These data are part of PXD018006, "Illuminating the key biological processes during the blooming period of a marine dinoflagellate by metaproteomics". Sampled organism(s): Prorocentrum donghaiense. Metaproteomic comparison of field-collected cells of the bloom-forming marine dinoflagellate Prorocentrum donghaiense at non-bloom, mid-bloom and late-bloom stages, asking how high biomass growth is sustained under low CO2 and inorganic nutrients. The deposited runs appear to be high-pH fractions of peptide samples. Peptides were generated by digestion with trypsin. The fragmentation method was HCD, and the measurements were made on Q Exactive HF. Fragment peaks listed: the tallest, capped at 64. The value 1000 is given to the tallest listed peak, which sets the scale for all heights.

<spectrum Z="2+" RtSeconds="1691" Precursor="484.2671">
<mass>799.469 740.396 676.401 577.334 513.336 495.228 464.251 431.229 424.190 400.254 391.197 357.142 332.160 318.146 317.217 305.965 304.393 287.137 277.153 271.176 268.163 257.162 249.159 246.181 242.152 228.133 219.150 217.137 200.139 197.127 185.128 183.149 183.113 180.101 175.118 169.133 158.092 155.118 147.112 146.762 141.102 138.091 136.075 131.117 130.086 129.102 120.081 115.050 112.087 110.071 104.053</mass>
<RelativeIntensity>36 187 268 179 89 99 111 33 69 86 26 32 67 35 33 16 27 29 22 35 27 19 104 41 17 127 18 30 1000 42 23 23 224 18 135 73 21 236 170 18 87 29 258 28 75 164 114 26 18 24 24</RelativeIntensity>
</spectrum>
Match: NLYIM[Oxidation]AVK
Confidence: 99%
Mods: oxidation on M5 | Monoisotopic mass: 966.5208 Da | Matched intensity: 70% | Bonds covered: 6 of 7 | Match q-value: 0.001 | Observed mass: 966.520 Da | Order not shown by the fragments: N1-L2
Fragment matches:
104.053  imm. M
129.102  y1-H2O
130.086  y1-NH3
136.075  imm. Y
147.112  y1
200.139  a2
228.133  b2
246.181  y2
249.159  internal-LY-CO
277.153  internal-LY
317.217  y3
318.146  internal-M[Oxidation]AV
332.160  internal-IM[Oxidation]A
391.197  b3
400.254  y4-CH4SO
424.190  internal-YIM[Oxidation]
431.229  internal-IM[Oxidation]AV
464.251  y4
495.228  internal-YIM[Oxidation]A
513.336  y5-CH4SO
577.334  y5
676.401  y6-CH4SO
740.396  y6